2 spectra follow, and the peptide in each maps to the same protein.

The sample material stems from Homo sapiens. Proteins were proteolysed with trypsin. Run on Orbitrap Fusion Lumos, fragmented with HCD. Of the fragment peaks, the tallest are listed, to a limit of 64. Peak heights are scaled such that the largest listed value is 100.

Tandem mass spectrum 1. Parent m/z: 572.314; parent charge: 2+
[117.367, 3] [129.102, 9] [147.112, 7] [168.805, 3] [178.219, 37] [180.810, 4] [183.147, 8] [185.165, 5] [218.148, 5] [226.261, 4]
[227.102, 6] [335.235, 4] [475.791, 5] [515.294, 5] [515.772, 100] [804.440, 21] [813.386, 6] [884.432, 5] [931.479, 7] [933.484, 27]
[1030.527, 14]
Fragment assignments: 147.112 (y1) | 218.148 (y2) | 804.440 (y6) | 933.484 (y7) | 1030.527 (y8) | 515.772 (y8++) | 813.386 (b6) | 129.102 (y1-H2O) | 183.147 (a2) | 227.102 (int. PE)
Peptide call: LPEC[Carbamidomethyl]AK[GG]LAK, near certain, 99%

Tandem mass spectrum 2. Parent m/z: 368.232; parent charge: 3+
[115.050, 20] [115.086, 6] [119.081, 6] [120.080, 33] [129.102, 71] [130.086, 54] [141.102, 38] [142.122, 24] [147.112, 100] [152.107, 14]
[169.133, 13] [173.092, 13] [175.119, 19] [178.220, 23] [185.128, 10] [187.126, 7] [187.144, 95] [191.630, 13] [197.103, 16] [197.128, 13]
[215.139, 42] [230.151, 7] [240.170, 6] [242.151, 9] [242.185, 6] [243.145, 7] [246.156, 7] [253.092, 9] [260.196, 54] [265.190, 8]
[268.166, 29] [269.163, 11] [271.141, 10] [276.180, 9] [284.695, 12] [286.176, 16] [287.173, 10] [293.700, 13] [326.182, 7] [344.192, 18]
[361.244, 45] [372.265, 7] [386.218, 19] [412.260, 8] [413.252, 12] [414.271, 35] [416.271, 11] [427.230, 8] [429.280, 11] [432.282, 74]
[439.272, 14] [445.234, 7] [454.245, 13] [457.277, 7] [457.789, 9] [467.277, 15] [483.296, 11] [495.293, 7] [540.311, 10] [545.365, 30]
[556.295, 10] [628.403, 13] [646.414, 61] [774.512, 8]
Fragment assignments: 147.112 (y1) | 260.196 (y2) | 361.244 (y3) | 432.282 (y4) | 545.365 (y5) | 646.414 (y6) | 215.139 (b2) | 457.277 (b3) | 129.102 (y1-H2O) | 130.086 (y1-NH3) | 242.185 (y2-H2O) | 414.271 (y4-H2O) | 628.403 (y6-H2O) | 197.128 (b2-H2O) | 540.311 (b4-H2O) | 187.144 (a2) | 429.280 (a3) | 173.092 (int. AT) | 185.128 (int. LA) | 268.166 (int. TLA-H2O) | 286.176 (int. TLA) | 326.182 (int. TK[GG]-H2O) | 344.192 (int. TK[GG])
Peptide call: LTK[GG]TLATIK, near certain, 99%

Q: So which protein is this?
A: 26S proteasome non-ATPase regulatory subunit 12 (PSMD12, O00232).

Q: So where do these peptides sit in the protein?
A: LPECAKLAK (28-36), LTKTLATIK (145-153).

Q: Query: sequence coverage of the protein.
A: Coverage 4% (18/456 residues).